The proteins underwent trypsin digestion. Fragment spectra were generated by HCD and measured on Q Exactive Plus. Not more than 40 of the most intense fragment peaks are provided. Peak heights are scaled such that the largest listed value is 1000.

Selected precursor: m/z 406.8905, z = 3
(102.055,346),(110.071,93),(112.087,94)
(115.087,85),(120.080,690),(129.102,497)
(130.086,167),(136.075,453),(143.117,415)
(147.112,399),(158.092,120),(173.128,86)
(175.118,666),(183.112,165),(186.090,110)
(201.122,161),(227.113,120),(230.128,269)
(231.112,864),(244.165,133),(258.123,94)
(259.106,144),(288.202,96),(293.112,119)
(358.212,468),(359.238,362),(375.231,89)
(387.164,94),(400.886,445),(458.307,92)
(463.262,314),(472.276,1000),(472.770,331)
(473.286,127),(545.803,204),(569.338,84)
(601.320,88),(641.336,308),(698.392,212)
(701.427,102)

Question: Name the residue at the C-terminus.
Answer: The residue is arginine (R).

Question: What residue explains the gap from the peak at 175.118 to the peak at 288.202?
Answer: Gap 113.084: leucine or isoleucine (L/I), residue mass 113.084.

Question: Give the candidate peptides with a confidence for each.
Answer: QFEVSRPSIR (secure)

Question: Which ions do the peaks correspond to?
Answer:
| m/z | ion |
|---|---|
| 175.118 | y1+ |
| 288.202 | y2+ |
| 375.231 | y3+ |
| 358.212 | y6++ |
| 545.803 | y9++ |
| 158.092 | y1-NH3+ |
| 698.392 | y6-NH3+ |
| 463.262 | y8-H2O++ |
| 258.123 | b2-H2O+ |
| 259.106 | b2-NH3+ |
| 387.164 | b3-H2O+ |
| 400.886 | prec-H2O+++ |
| 173.128 | int SI-CO |
| 183.112 | int SI-H2O |
| 201.122 | int SI |
| 102.055 | imm E |
| 112.087 | imm R-NH3 |
| 120.080 | imm F |